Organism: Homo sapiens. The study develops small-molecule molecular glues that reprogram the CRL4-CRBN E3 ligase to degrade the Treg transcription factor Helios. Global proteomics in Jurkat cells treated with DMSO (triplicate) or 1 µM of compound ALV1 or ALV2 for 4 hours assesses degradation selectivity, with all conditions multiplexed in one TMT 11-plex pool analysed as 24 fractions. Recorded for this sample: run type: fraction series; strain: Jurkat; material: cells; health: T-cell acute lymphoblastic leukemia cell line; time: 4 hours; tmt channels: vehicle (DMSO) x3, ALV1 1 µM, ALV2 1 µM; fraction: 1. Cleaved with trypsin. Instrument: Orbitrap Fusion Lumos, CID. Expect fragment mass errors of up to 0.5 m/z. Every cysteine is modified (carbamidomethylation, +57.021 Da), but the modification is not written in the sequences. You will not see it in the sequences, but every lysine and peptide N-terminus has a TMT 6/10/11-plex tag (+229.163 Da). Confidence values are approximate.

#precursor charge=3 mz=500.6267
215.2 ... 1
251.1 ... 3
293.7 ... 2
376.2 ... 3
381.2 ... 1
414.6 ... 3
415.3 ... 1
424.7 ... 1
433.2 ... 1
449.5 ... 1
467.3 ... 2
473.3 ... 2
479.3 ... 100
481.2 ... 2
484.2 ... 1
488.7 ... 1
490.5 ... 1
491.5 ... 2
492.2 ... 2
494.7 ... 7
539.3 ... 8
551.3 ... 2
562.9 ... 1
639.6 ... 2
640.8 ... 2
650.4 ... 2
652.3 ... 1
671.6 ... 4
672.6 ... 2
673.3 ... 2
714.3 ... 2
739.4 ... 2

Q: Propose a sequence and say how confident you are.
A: RDIM[Oxidation]SIYK
Chance of being right: 99%

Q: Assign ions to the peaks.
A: 251.1 b2(2+), 376.2 y1, 473.3 a2, 481.2 b6(2+), 494.7 parent-H2O(3+), 539.3 y2

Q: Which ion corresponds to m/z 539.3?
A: It is y2 at m/z 539.3: the last 2 residues (YK), charge 1+.

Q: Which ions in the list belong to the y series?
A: y1 and y2.